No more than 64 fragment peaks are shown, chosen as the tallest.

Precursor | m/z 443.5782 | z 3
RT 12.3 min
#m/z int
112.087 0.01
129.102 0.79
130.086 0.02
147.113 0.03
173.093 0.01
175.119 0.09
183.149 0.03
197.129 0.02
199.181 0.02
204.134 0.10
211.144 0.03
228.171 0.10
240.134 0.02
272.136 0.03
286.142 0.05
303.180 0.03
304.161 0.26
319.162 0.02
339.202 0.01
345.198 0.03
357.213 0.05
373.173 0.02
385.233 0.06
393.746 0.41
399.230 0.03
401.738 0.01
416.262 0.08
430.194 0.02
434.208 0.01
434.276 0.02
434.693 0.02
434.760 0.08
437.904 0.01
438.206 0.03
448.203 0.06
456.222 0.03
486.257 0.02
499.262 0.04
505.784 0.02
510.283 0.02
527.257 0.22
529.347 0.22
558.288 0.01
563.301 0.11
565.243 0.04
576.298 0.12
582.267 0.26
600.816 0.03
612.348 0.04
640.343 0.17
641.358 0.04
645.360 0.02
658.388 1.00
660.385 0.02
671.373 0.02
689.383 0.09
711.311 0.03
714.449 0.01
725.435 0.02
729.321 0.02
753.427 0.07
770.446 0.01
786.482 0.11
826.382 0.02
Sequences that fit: {"RDPSAIIKEDGK": 0.99}
Monoisotopic mass: 1327.7096 Da | Matched intensity: 40% | Bond coverage: 9 of 11 | Protein match: Glycosyl hydrolase family 32 domain protein (Celly_0406, F0RIB5) | Protein positions: 96-107 | Species: Cellulophaga lytica | Measured neutral mass: 1327.713 Da
Fragment assignments: 129.102 [y1-H2O], 527.257 [b5], 640.343 [b6], 576.298 [y5], 563.301 [b10 2+], 204.134 [y2], 689.383 [y6], 753.427 [b7], 448.203 [y4], 612.348 [a6], 499.262 [a5], 456.222 [b4], 147.113 [y1], 272.136 [b2], 438.206 [b4-H2O], 345.198 [y6 2+], 319.162 [y3], 430.194 [y4-H2O], 725.435 [a7], 130.086 [y1-NH3], 505.784 [b9 2+], 671.373 [y6-H2O], 373.173 [internal KED], 486.257 [internal IKED], 112.087 [imm(R-NH3)], 558.288 [y5-H2O], 437.904 [p-NH3 3+], 401.738 [y7 2+]
Further peaks fit a co-eluting peptide: VKELLQR/2 at m/z 443.28, with 175.119 [y1], 228.171 [b2], 303.180 [y2], 357.213 [b3], 416.262 [y3], 529.347 [y4], 658.388 [y5], 786.482 [y6]

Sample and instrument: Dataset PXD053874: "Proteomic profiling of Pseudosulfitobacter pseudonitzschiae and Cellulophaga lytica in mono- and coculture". Species listed for the study: Cellulophaga lytica and Pseudosulfitobacter pseudonitzschiae. Sample details: material: cells from agar colonies; medium: RMAR agar (1.2% agar). Proteolytic enzyme: trypsin. The instrument was Orbitrap Exploris 480, and the fragmentation method was HCD.